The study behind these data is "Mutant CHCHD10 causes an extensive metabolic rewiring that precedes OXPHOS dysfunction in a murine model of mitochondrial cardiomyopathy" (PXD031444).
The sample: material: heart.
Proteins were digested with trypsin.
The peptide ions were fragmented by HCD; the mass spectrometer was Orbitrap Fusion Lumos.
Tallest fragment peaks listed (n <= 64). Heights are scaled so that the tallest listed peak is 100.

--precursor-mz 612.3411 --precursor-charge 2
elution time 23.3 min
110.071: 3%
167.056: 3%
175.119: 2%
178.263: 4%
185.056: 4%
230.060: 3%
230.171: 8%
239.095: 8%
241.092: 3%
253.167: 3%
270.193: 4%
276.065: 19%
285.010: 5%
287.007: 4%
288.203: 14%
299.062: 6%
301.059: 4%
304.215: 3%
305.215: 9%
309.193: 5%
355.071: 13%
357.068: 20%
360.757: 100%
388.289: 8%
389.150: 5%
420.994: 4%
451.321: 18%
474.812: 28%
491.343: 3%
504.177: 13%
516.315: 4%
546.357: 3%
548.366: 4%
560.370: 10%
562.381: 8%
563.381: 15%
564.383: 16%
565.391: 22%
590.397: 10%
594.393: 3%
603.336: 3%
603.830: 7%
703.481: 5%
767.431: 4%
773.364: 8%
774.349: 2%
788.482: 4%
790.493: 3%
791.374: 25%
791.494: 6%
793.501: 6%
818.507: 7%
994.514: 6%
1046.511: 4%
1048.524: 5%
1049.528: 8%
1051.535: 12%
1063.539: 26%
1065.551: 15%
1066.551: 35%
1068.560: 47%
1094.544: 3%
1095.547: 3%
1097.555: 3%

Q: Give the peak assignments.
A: y1 +K[TMTpro] (451.321) | y5^2 (474.812) | b2 +C[Carbamidomethyl]D (276.065) | b3 +I (389.150) | b4 +D (504.177) | b6 +IR (773.364) | y2-NH3 (590.397) | y3-NH3 (703.481) | y4-NH3 (818.507) | parent-H2O^2 (603.336) | parent-NH3^2 (603.830) | intact tag (305.215)

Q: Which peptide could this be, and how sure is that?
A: C[Carbamidomethyl]DIDIRK[TMTpro]
Estimated confidence: very likely

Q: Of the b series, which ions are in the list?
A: b2, b3, b4 and b6.

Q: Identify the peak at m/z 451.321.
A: m/z 451.321 is identified as y1, representing the last residue (K), charge 1+.